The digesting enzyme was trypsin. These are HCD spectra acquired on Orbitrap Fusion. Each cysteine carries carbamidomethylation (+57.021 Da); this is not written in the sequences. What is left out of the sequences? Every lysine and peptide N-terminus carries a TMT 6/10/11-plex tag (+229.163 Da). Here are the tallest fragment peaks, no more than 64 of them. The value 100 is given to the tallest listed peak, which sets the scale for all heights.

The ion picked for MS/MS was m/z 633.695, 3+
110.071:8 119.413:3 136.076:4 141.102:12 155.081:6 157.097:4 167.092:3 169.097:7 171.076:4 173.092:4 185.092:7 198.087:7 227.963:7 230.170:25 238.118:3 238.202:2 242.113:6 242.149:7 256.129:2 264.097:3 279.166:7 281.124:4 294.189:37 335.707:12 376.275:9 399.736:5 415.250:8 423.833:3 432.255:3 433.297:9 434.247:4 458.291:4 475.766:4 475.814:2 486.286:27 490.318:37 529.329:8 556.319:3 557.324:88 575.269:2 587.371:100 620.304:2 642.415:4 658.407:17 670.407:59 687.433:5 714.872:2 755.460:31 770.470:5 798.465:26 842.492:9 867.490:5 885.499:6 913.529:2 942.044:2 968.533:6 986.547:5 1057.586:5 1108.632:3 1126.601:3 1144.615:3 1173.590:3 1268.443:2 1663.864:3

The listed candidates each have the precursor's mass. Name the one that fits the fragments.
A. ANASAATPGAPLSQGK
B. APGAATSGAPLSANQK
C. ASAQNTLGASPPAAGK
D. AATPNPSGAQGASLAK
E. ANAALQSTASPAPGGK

E. The b and y ion matches total 4 for A, 1 for B, 2 for C, 1 for D and 18 for E.

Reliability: very strong
Explained peaks: 141.102 -> int PA-CO | 155.081 -> int PG | 157.097 -> int SP-CO | 169.097 -> int PA | 173.092 -> int TA | 185.092 -> int SP | 230.170 -> cleaved tag | 238.118 -> int ASP-H2O | 242.149 -> int LQ | 256.129 -> int ASP | 294.189 -> y4++ | 376.275 -> y1 | 415.250 -> b2 | 433.297 -> y2 | 458.291 -> a3 | 486.286 -> b3 | 490.318 -> y3 | 529.329 -> a4 | 557.324 -> b4 | 587.371 -> y4 | 642.415 -> a5 | 658.407 -> y5 | 670.407 -> b5 | 755.460 -> y6 | 770.470 -> a6 | 798.465 -> b6 | 842.492 -> y7 | 867.490 -> b7-H2O | 885.499 -> b7 | 913.529 -> y8 | 968.533 -> b8-H2O | 986.547 -> b8 | 1057.586 -> b9 | 1126.601 -> b10-H2O | 1144.615 -> b10